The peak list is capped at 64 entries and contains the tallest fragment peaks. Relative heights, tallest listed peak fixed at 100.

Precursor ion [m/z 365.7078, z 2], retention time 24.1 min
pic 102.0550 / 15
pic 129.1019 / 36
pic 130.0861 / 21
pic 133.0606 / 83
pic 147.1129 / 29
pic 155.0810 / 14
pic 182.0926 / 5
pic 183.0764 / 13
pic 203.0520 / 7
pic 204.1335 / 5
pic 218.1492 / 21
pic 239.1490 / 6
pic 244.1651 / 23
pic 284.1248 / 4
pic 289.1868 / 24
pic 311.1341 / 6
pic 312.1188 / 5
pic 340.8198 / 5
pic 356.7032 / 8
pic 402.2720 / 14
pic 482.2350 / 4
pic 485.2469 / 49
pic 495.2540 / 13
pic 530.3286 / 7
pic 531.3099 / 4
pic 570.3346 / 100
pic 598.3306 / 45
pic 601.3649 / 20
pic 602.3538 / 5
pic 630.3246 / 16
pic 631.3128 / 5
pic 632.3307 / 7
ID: QAELAAK, very high, 99%
Modifications: none; Molecular formula: C31H55N9O11; Theoretical neutral mass: 729.4021 Da; Precursor mass error: -1.4 ppm; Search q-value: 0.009; From protein: Dihydroorotate dehydrogenase (quinone) (pyrD, Q9KRZ2); Position in protein: 201-207; Organism: Vibrio cholerae; Precursor neutral mass: 729.401 Da
Ion assignments: 102.0550 imm E, 129.1019 y(1)-H2O, 130.0861 y(1)-NH3, 147.1129 y(1), 182.0926 b(2)-H2O, 183.0764 b(2)-NH3, 218.1492 y(2), 289.1868 y(3), 311.1341 b(3)-H2O, 312.1188 b(3)-NH3, 356.7032 precursor-H2O++, 402.2720 y(4), 495.2540 b(5)-H2O, 531.3099 y(5), 602.3538 y(6)

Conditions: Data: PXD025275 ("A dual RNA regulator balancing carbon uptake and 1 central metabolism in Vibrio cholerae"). The sample is from Vibrio cholerae O1 biovar El Tor str. N16961. The sample: material: cell lysate immunoprecipitate; genotype: wild type with SPA-tagged vcdP over-expression plasmid; treatment: anti-FLAG pull-down; medium: LB; time: mid-log phase. The digest was prepared with trypsin. Run on Q Exactive Plus, fragmented with HCD.